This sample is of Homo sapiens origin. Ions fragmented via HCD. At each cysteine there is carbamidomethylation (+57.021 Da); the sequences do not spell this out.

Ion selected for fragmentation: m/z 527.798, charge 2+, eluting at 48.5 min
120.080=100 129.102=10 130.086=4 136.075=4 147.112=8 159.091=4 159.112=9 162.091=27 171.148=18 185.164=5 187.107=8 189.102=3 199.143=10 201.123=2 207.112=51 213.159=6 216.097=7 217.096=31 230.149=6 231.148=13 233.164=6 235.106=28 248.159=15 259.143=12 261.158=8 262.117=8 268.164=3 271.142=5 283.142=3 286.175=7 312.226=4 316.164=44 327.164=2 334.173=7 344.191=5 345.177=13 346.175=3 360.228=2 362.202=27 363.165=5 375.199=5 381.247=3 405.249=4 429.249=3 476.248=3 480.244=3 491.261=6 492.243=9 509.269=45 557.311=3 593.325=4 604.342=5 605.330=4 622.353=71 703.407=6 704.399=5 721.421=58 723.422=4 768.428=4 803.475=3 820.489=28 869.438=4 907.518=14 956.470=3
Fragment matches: {"y1": 147.112, "y2": 248.159, "y3": 362.202, "y4": 509.269, "y5": 622.353, "y6": 721.421, "y7": 820.489, "y8": 907.518, "b2": 235.106, "b3": 334.173, "y1-H2O": 129.102, "y1-NH3": 130.086, "y2-H2O": 230.149, "y3-H2O": 344.191, "y3-NH3": 345.177, "y4-H2O": 491.261, "y4-NH3": 492.243, "y5-H2O": 604.342, "y5-NH3": 605.330, "y6-H2O": 703.407, "y6-NH3": 704.399, "b2-H2O": 217.096, "b3-H2O": 316.164, "a2": 207.112, "internal-SV-CO": 159.112, "internal-VV-CO": 171.148, "internal-VL-CO": 185.164, "internal-SV": 187.107, "internal-VV": 199.143, "internal-VL": 213.159, "internal-NT": 216.097, "internal-LF-CO": 233.164, "internal-LF": 261.158, "internal-FN": 262.117, "internal-SVV-H2O": 268.164, "internal-SVV": 286.175, "internal-VVL": 312.226, "internal-VLF": 360.228, "internal-FNT": 363.165, "internal-LFN": 375.199, "internal-LFNT": 476.248, "F immonium": 120.080}
Potential peptides: {"FSVVLFNTK": "very strong"}
Modifications: none; Calculated mass: 1053.5859 Da; Bond coverage: 8 of 8; From protein: Isopentenyl-diphosphate delta-isomerase 2 (IDI2, Q9BXS1); Organism: Homo sapiens; Neutral mass: 1053.581 Da; Residues whose order the peaks leave open: none